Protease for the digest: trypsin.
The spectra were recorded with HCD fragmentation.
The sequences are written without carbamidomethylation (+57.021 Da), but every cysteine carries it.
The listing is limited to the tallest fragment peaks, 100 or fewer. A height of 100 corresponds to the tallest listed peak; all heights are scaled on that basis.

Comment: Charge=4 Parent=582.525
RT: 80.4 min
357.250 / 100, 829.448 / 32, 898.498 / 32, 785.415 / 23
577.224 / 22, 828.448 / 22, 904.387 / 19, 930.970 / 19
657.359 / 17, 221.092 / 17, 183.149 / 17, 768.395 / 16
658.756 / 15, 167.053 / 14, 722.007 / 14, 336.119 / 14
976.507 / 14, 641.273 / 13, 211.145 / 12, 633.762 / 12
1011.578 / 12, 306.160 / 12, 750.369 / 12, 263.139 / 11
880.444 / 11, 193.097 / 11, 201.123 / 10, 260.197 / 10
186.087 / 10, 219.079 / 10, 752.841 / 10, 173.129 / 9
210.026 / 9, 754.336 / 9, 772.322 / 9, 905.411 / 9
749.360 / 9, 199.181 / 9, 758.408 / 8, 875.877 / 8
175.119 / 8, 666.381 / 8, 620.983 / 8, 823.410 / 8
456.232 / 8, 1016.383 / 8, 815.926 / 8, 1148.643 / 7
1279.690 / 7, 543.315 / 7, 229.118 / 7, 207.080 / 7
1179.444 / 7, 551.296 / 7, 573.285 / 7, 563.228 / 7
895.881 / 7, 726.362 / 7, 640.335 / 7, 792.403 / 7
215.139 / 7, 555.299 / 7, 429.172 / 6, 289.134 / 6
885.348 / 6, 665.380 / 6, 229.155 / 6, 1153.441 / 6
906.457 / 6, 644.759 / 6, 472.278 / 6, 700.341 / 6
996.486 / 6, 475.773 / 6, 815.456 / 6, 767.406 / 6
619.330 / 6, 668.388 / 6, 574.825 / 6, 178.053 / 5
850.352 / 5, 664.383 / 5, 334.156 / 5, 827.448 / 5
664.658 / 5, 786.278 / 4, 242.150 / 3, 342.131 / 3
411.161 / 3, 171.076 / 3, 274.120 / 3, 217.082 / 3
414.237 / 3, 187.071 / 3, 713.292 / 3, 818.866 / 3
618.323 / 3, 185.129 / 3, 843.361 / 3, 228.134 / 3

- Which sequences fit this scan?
  YGN(deam)MTEDHVMHLLQNADPLK
Est. probability: 0.99
Alternatives: none found

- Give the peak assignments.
  357.250 [y3], 898.498 [y8], 785.415 [y7], 930.970 [y16(2+)], 657.359 [y6], 221.092 [b2], 183.149 [internal PL-CO], 768.395 [y7-NH3], 658.756 [b11(2+)], 722.007 [y19(3+)], 336.119 [b3], 211.145 [internal PL], 1011.578 [y9], 880.444 [y15(2+)], 193.097 [a2], 260.197 [y2], 186.087 [internal NA], 758.408 [y13(2+)], 620.983 [y16(3+)], 815.926 [y14(2+)], 1148.643 [y10], 1279.690 [y11], 543.315 [y5], 1179.444 [b10], 429.172 [internal QNAD], 472.278 [y4], 996.486 [y17(2+)], 767.406 [y7-H2O], 574.825 [y10(2+)], 664.658 [y17(3+)], 242.150 [internal LQ], 187.071 [internal AD]

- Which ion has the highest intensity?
  m/z 357.250: y3, the last 3 residues (PLK), charge 1+.

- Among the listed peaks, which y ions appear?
  y2, y3, y4, y5, y6, y7, y8, y9, y10, y11, y13, y14, y15, y16, y17 and y19.

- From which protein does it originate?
  HLA class II histocompatibility antigen gamma chain (CD74, P04233), residues 134 to 153.